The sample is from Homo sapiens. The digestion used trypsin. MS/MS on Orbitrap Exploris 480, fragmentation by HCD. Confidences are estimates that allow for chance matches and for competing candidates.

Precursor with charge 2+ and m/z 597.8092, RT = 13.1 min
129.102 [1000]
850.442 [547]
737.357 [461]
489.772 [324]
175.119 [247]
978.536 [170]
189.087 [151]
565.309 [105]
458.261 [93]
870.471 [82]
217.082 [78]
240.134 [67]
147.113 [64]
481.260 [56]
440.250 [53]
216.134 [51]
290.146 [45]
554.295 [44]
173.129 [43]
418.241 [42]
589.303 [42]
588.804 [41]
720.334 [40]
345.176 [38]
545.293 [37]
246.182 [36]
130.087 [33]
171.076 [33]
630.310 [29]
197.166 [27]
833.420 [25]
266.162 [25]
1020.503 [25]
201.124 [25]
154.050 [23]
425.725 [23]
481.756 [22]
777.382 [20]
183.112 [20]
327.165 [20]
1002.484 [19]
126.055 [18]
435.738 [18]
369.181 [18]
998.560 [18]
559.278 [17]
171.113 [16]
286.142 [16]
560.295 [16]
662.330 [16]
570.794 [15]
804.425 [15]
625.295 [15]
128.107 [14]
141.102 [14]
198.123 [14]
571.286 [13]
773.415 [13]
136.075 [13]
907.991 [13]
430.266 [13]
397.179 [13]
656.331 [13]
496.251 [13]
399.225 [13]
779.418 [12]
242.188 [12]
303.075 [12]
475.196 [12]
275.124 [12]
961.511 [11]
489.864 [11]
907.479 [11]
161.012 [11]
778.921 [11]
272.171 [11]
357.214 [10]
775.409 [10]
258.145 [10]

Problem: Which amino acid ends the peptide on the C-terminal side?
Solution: Arginine (R)

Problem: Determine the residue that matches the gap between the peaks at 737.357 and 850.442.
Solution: The gap amounts to 113.085; the matching residue is leucine or isoleucine (L/I) at residue mass 113.084.

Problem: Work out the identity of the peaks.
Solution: y1 (175.119) | y2 (290.146) | y3 (418.241) | y4 (565.309) | y5 (737.357) | y5++ (369.181) | y6 (850.442) | y6++ (425.725) | y7 (978.536) | y7++ (489.772) | y8++ (554.295) | b2 (217.082) | b3 (345.176) | b4 (458.261) | b5 (630.310) | b6 (777.382) | b8 (1020.503) | y5-NH3 (720.334) | y6-NH3 (833.420) | y7-NH3 (961.511) | y7-NH3++ (481.260) | y8-H2O++ (545.293) | b3-H2O (327.165) | b4-H2O (440.250) | b8-H2O (1002.484) | a2 (189.087) | a4 (430.266) | prec-H2O++ (588.804) | internal EK-H2O (240.134) | internal KL (242.188) | internal EK (258.145) | internal LD[+57.0215] (286.142) | prec-H2O++ iso1 (589.303)

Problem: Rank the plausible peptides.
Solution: SEKLD[+57.0215]FKDR - probable